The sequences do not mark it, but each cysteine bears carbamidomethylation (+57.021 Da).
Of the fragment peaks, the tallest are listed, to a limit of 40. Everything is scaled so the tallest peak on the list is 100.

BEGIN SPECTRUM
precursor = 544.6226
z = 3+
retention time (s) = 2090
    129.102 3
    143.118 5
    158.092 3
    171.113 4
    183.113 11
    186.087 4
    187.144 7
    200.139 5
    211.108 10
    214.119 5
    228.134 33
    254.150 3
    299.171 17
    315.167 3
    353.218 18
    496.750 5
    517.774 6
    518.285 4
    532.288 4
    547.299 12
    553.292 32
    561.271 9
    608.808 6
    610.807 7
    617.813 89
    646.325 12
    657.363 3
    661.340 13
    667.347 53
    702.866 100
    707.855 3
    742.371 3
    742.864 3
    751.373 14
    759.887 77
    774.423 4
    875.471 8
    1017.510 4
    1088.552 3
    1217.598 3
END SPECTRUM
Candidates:
  INAVEASCIRTREL (99%)
Precursor error: -0.1 ppm
Stretches of unproven order: S7-L14
Labelled peaks: 517.774 y8(2+) | 553.292 y9(2+) | 617.813 y10(2+) | 667.347 y11(2+) | 702.866 y12(2+) | 759.887 y13(2+) | 228.134 b2 | 299.171 b3 | 657.363 y5-NH3 | 1017.510 y8-NH3 | 1088.552 y9-NH3 | 1217.598 y10-NH3 | 608.808 y10-H2O(2+) | 751.373 y13-NH3(2+) | 211.108 b2-NH3 | 742.371 b13-NH3(2+) | 200.139 a2 | 143.118 int. AV-CO | 158.092 int. NA-CO | 171.113 int. AV | 186.087 int. NA

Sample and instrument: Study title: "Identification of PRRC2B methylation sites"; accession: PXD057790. Source organism: Homo sapiens. The study asks whether arginines in the RG-rich regions of the human RNA-binding protein PRRC2B are methylated. HA-tagged PRRC2B was immunoprecipitated from transfected HEK 293T cells, digested with chymotrypsin and analysed by LC-MS/MS to map methylated arginines. Sample conditions: strain: HEK 293T; extract: chymotrypsin digest. Protease: chymotrypsin. Fragmentation by HCD; spectra measured on Q Exactive.